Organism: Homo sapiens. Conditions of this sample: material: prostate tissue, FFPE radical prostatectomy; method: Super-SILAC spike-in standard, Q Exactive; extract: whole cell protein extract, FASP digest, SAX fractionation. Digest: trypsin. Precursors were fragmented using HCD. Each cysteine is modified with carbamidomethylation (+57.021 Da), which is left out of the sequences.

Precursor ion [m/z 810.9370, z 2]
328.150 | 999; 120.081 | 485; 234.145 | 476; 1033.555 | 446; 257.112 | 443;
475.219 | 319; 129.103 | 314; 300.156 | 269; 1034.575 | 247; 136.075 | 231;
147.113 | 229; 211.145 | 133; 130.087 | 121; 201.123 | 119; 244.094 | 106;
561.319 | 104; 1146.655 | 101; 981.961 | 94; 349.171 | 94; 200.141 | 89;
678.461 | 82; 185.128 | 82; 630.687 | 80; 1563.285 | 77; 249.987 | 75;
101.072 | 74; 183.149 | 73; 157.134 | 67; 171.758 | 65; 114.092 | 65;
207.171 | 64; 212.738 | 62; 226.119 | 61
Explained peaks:
328.150	b3
120.081	imm F
234.145	y2
1033.555	y9
257.112	b2
475.219	b4
129.103	y1-18
300.156	a3
147.113	y1
130.087	y1-17
561.319	y5
1146.655	y10
349.171	y3
114.092	a1
Best candidate: [+42.0106]-VDAFLGTWKLVDSK (99%)
Mods: acetylation on the N-terminus | Elemental formula: C76H117N17O22 | Calculated monoisotopic mass: 1619.8559 Da | Mass error: +2.2 ppm | Backbone bonds with an ion: 8 of 13 | Source protein: Fatty acid-binding protein, heart (FABP3, P05413) | Residues: 2-15 | Species: Homo sapiens | Observed mass: 1619.859 Da | Order not fixed by the main ion series: V1-D2, G6-K9, L10-V11